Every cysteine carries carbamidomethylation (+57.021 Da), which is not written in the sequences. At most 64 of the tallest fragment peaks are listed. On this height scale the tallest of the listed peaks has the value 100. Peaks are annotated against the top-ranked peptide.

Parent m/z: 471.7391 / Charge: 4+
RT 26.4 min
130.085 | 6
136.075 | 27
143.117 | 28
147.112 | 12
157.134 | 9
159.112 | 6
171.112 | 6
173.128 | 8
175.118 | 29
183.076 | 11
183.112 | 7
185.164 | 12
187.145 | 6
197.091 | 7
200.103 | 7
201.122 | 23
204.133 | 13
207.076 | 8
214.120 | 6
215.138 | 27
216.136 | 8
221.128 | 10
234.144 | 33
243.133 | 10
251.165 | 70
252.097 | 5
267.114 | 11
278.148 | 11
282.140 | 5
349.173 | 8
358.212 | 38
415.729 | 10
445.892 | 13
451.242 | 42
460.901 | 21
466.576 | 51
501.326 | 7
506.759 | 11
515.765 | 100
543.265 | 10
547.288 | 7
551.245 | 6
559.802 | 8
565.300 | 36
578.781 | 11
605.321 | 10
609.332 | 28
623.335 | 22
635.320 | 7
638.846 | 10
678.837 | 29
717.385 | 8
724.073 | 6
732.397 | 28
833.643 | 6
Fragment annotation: 147.112 = y(1) +K; 234.144 = y(2) +S; 349.173 = y(3) +D; 605.321 = y(6) +AGK; 543.265 = y(10)++; 578.781 = y(11)++ +A; 635.320 = y(12)++ +L; 678.837 = y(13)++ +S; 243.133 = b(2) +LE; 130.085 = y(1)-NH3; 216.136 = y(2)-H2O; 282.140 = b(3)-H2O; 215.138 = a(2)
Likeliest peptide: LEGDLSLAHEDVAGKDSK, confident
Modifications: none; Formula: C79H130N22O31; Calculated mass: 1882.9272 Da; Mass error: +0.0 ppm; Matched intensity: 18%; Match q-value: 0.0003; Organism: Homo sapiens; Neutral mass: 1882.927 Da; Order taken from the database: L1-E2, G3-L5, H9-V12, A13-K15

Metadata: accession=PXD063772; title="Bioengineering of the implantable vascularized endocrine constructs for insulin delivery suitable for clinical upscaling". The sample analysed here came from Homo sapiens. Enzyme used for proteolysis: trypsin. MS/MS acquired on Q Exactive.